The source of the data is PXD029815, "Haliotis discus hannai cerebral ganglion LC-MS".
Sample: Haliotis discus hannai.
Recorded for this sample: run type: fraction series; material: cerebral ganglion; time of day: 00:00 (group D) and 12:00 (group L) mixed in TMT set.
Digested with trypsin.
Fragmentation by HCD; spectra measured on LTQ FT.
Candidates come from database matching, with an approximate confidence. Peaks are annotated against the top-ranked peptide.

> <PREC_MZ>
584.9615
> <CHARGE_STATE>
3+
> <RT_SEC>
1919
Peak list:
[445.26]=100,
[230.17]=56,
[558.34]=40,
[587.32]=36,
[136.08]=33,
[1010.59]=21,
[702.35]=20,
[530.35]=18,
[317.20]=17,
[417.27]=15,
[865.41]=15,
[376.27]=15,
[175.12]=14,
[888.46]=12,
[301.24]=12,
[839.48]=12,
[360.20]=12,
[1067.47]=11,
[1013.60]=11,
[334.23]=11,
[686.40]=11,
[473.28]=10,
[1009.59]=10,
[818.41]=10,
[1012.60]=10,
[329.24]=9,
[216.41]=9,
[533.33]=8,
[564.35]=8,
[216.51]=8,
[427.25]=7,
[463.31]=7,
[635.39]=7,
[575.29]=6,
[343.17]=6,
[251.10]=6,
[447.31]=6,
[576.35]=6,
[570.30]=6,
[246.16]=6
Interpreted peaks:
y1	175.12
y2	246.16
y3	360.20
y4	473.28
y5	587.32
y6	702.35
y7	865.41
y9	1067.47
b1	317.20
b2	445.26
b3	558.34
b4	686.40
b6	888.46
y3-NH3	343.17
y5-NH3	570.30
b2-H2O	427.25
a2	417.27
a3	530.35
imm. Y	136.08
tag ion	230.17
Sequences that fit: {"(tmt)-SQLQSDYDNLNAR": "99%"}
PTMs: a TMT 6/10/11-plex tag on the N-terminus
Formula: C70[13C]4H118N21[15N]O27
Mass error: -0.8 ppm
Intensity explained: 70%
Bonds covered: 11 of 12
Protein match: Paramyosin (A0A286QYA2)
Position in protein: 256-268
Observed mass: 1751.863 Da
Termini: one end was not made by the enzyme